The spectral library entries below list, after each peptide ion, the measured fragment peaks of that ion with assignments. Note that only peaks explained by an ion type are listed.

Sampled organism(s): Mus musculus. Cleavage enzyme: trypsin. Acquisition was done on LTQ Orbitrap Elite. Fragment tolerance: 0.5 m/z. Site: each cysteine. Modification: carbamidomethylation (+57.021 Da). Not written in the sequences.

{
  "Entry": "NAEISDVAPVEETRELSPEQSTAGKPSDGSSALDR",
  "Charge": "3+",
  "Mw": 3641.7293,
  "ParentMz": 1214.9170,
  "msms": {"561.33": [3, "y5"], "613.34": [6, "b6-NH3"], "687.43": [4, "y7-H2O"], "705.38": [76, "y7"], "706.38": [32, "y7 isotope"], "788.99": [6, "y16++"], "800.40": [9, "b8"], "820.45": [3, "y8"], "902.30": [19, "y18++"], "945.91": [11, "y19++"], "948.72": [15, "y27+++"], "1004.55": [88, "y10"], "1005.62": [54, "y10 isotope"], "1132.63": [8, "y11"], "1153.45": [16, "y33+++"], "1189.72": [20, "y12"], "1190.71": [9, "y12 isotope"], "1260.74": [8, "y13"], "1320.37": [6, "b25++"], "1324.19": [7, "y25++"], "1361.83": [4, "y14"], "1422.49": [100, "y27++"], "1457.91": [72, "y28++"], "1470.05": [67, "b28++"], "1507.56": [49, "y29++"], "1608.51": [81, "y31++"], "1729.46": [8, "y33++"], "1753.92": [7, "b16"], "1754.91": [9, "b16 isotope"], "1823.03": [6, "b17-H2O"], "1841.02": [16, "b17"], "1841.98": [11, "b17 isotope"]}
}
P(correct): 0.99